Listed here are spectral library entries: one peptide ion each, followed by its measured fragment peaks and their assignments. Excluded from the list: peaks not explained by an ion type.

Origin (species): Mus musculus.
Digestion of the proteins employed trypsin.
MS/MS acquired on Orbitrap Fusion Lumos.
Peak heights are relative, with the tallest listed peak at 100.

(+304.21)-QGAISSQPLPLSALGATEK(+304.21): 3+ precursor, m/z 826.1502
- 561.332 (100) [b_3]
- 976.545 (96) [b_7]
- 674.419 (86) [b_4]
- 809.474 (84) [y_5]
- 451.323 (79) [y_1]
- 183.149 (76) [PL-CO internal]
- 681.414 (53) [y_3]
- 580.366 (44) [y_2]
- 280.167 (42) [PLS-H2O internal]
- 1186.686 (41) [b_9]
- 761.452 (36) [b_5]
- 848.481 (32) [b_6]
- 211.145 (30) [PL internal]
- 830.475 (28) [b_6-H2O]
- 562.345 (27) [y_2-H2O]
- 490.294 (25) [b_2]
- 298.177 (22) [PLS internal]
- 752.449 (21) [y_4]
- 369.214 (21) [PLSA internal]
- 922.560 (21) [y_6]
- 433.274 (20) [b_1]
- 791.452 (19) [y_5-H2O]
- 533.340 (18) [a_3]
- 305.217 (18) [intact tag]
- 948.553 (17) [a_7]
- 101.072 (15) [imm(Q)]
- 303.129 (13) [SSQ internal]
- 1290.748 (13) [y_10]
- 646.422 (13) [a_4]
- 1080.626 (12) [y_8]
Reliability: 99%

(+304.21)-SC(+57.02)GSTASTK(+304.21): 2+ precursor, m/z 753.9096
- 868.416 (100) [b_6]
- 451.324 (92) [y_1]
- 710.438 (73) [y_4]
- 797.388 (72) [b_5]
- 639.405 (64) [y_3]
- 552.363 (60) [y_2]
- 955.457 (56) [b_7]
- 696.335 (55) [b_4]
- 305.215 (54) [intact tag]
- 1056.482 (54) [b_8]
- 850.414 (39) [b_6-H2O]
- 811.485 (33) [y_5]
Reliability: 99%